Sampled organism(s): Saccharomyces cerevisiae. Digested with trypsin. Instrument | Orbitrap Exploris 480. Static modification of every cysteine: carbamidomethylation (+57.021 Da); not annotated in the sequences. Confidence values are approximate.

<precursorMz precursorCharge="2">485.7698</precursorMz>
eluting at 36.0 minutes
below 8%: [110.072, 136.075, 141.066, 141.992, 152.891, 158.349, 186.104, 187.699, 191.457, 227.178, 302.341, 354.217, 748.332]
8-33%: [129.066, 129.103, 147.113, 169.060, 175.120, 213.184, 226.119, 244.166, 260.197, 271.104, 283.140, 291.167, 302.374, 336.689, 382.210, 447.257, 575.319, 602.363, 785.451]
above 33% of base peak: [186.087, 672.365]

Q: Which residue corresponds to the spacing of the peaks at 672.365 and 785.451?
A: The match is leucine or isoleucine (L/I): gap 113.086, residue mass 113.084.

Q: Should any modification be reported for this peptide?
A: No, none to report.

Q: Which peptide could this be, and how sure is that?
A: GQLPQGVSGK - confident, 99%

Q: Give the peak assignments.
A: 129.103 is y1-H2O+, 147.113 is y1+, 169.060 is b2-NH3+, 186.087 is b2+, 226.119 is int PQ, 283.140 is int PQG, 291.167 is y3+, 336.689 is y7++, 382.210 is int PQGV, 447.257 is y5+, 575.319 is y6+, 672.365 is y7+, 785.451 is y8+